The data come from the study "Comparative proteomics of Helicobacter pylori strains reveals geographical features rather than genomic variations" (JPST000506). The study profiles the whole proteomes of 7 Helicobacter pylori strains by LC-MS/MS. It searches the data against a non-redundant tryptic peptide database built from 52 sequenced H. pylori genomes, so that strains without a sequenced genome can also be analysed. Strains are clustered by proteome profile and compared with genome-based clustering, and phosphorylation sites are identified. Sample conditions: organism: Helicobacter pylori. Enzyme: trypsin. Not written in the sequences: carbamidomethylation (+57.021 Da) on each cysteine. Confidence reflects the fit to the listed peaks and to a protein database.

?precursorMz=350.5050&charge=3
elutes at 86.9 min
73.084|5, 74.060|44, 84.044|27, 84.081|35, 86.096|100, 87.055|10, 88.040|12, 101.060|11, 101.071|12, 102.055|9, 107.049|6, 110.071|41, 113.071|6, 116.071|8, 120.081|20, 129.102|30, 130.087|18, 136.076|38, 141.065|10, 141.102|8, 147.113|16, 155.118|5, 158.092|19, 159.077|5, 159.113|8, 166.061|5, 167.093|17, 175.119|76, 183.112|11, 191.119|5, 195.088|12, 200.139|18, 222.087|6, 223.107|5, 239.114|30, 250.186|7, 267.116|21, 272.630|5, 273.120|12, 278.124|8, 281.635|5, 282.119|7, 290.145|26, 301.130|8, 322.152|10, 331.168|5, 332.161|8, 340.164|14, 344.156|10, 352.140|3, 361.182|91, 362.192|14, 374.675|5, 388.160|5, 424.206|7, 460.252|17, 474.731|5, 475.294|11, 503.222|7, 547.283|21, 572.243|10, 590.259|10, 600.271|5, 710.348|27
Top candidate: TTHYSVADR
Chance of being right: 99%
Cleavages seen: 8 of 8 | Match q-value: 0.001 | Neutral mass: 1048.493 Da | Order not fixed by the main ion series: none
Fragment annotation:
- 175.119: y1
- 290.145: y2
- 361.182: y3
- 460.252: y4
- 547.283: y5
- 710.348: y6
- 424.206: y7(2+)
- 474.731: y8(2+)
- 340.164: b3
- 503.222: b4
- 590.259: b5
- 158.092: y1-17
- 273.120: y2-17
- 344.156: y3-17
- 322.152: b3-18
- 572.243: b5-18
- 74.060: a1
- 239.114: internal-TH
- 301.130: internal-HY
- 388.160: internal-HYS
- 88.040: imm D
- 110.071: imm H
- 136.076: imm Y